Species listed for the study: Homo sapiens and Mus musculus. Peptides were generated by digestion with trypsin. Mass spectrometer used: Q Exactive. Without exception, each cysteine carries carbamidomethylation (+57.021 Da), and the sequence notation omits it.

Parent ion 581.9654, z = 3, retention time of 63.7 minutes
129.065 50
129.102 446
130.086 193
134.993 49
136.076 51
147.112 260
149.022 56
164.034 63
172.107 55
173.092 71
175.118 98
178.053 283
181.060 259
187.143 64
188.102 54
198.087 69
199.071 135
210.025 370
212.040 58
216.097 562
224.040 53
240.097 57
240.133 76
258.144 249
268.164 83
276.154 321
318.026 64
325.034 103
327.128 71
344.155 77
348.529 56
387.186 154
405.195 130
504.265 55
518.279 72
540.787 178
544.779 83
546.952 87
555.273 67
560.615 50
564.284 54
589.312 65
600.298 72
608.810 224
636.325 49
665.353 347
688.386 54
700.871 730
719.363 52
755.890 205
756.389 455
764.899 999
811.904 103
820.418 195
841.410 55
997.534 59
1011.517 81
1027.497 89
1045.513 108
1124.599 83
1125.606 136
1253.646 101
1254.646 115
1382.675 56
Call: SQQALQERDVAIEEK [very strong]
Mods: none; Theoretical neutral mass: 1742.8799 Da; Precursor mass error: -3.2 ppm; Matched intensity: 63%; Bonds covered: 11 of 14; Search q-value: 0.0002; From protein: Sperm-associated antigen 5 (SPAG5, Q96R06); Residues: 673-687; Taxon: Homo sapiens; Precursor neutral mass: 1742.874 Da; Residues whose order the peaks leave open: S1-Q2, E7-D9
Fragment ions:
- y13 2+, 764.899
- y12 2+, 700.871
- b2, 216.097
- y13-NH3 2+, 756.389
- y1-H2O, 129.102
- y11 2+, 665.353
- y2, 276.154
- y1, 147.112
- y2-H2O, 258.144
- y10 2+, 608.810
- y13-H2O 2+, 755.890
- y14-NH3 2+, 820.418
- y1-NH3, 130.086
- y3-H2O, 387.186
- b2-NH3, 199.071
- y3, 405.195
- y9 2+, 544.779
- b3, 344.155
- y4, 518.279
- y10-NH3 2+, 600.298
- b3-NH3, 327.128
- b2-H2O, 198.087
- y5, 589.312
- y6, 688.386
- a2, 188.102